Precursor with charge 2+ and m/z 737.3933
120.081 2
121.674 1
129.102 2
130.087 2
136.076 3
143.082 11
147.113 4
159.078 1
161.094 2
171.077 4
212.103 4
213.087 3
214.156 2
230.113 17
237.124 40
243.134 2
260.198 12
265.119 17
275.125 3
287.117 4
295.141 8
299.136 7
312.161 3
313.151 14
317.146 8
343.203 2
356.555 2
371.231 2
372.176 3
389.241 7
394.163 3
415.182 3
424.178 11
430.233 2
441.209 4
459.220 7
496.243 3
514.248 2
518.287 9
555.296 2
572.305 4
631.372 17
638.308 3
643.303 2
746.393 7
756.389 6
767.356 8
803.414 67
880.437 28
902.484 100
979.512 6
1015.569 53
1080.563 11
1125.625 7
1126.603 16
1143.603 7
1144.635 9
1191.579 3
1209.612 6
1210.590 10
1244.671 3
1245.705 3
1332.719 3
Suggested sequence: AASTQIVGDIEELK (99%)
Formula: C63H108N16O24; Calculated mass: 1472.7722 Da; Backbone bonds with an ion: 11 of 13; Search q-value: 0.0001; Protein: Apoptosis-inducing factor 3-like isoform X1 (LOC113503050, A0A7E5WIY0); Neutral mass: 1472.772 Da
Peaks accounted for:
129.102: y1-H2O
130.087: y1-NH3
143.082: b2
147.113: y1
159.078: int(AS)
212.103: b3-H2O
230.113: b3
243.134: int(IE)
260.198: y2
299.136: int(STQ-H2O)
313.151: b4-H2O
317.146: int(STQ)
371.231: y3-H2O
372.176: int(IEE)
389.241: y3
415.182: int(GDIE)
430.233: int(STQI)
441.209: b5-H2O
459.220: b5
518.287: y4
572.305: b6
631.372: y5
746.393: y6
803.414: y7
902.484: y8
1015.569: y9
1125.625: y10-H2O
1126.603: y10-NH3
1244.671: y11

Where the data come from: Species in the dataset: Spodoptera frugiperda and Trichoplusia ni. Sample conditions: strain: High Five; material: cells; extract: tryptic peptides, high pH reversed-phase prefractionated; method: MaxQuant Andromeda peak list, HCD FTMS. Proteins were proteolysed with trypsin. Processing: isotope clusters collapsed and converted to charge 1; other peaks left as measured.